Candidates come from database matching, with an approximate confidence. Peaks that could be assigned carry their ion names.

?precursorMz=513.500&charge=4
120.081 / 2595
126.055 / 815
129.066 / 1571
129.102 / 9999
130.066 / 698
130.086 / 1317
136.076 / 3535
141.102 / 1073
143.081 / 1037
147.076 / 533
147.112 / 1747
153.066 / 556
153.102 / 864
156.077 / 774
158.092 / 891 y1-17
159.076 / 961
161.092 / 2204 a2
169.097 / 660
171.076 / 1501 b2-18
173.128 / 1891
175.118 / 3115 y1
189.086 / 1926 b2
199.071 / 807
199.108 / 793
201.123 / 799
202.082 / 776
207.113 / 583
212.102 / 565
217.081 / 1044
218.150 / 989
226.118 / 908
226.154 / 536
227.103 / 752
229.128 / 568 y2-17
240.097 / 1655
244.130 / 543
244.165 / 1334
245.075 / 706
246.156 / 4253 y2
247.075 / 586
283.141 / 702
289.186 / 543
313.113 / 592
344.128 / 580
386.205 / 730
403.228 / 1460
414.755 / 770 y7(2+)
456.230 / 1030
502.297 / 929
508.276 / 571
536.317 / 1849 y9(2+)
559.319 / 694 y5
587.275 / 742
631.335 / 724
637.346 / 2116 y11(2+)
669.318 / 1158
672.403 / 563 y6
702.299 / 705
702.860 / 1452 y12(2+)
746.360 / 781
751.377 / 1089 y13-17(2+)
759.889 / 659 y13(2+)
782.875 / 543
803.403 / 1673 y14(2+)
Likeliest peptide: TSEQSNMSDKDRLALEAR, 99%
Mods: none
Elemental formula: C81H139N27O33S
Calculated monoisotopic mass: 2049.9749 Da
Share of listed intensity explained: 31%
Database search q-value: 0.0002
Observed mass: 2049.971 Da

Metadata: The sample was digested using trypsin. Instrument = Q Exactive HF.